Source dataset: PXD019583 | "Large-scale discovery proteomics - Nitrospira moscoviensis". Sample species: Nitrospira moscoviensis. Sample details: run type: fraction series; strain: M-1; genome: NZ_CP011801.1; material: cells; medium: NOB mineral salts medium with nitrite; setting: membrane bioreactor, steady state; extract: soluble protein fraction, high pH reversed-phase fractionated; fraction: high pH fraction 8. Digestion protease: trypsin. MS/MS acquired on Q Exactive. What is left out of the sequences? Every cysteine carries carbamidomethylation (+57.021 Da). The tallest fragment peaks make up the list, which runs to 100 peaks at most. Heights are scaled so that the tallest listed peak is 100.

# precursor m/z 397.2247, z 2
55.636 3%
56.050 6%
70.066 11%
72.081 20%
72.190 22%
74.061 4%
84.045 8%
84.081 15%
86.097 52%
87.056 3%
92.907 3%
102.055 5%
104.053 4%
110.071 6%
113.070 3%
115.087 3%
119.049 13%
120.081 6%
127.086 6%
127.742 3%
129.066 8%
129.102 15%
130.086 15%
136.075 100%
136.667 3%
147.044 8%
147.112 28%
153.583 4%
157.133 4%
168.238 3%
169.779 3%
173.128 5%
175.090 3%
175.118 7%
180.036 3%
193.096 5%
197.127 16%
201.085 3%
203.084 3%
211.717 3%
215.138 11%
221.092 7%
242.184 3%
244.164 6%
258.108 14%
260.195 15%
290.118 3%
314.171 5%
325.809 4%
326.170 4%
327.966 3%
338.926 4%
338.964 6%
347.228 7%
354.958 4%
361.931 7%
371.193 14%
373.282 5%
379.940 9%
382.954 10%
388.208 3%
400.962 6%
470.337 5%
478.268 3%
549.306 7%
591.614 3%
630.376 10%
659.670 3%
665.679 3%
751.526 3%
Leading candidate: YGAELIK
Conf.: 0.98
Not ruled out: none close
Elemental formula: C37H60N8O11
Share of listed intensity explained: 51%
Backbone bonds with an ion: 5 of 6
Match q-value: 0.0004
Protein: Thiamine thiazole synthase (thi4, A0A0K2G8T3)
Measured neutral mass: 792.435 Da
Order taken from the database: A3-E4
Identified fragments:
84.045,Imm-E-H2O
84.081,Imm-K-NH3
86.097,Imm-L/I
102.055,Imm-E
129.102,y1-H2O
130.086,y1-NH3
136.075,Imm-Y
147.112,y1
193.096,a2
203.084,b2-H2O
221.092,b2
242.184,y2-H2O
258.108,int. GAE
260.195,y2
371.193,int. GAEL
373.282,y3
630.376,y6
Looks chimeric with: ELAMSIK (2+, m/z 396.22): b3 314.171, y3 347.228, y4 478.268, y5 549.306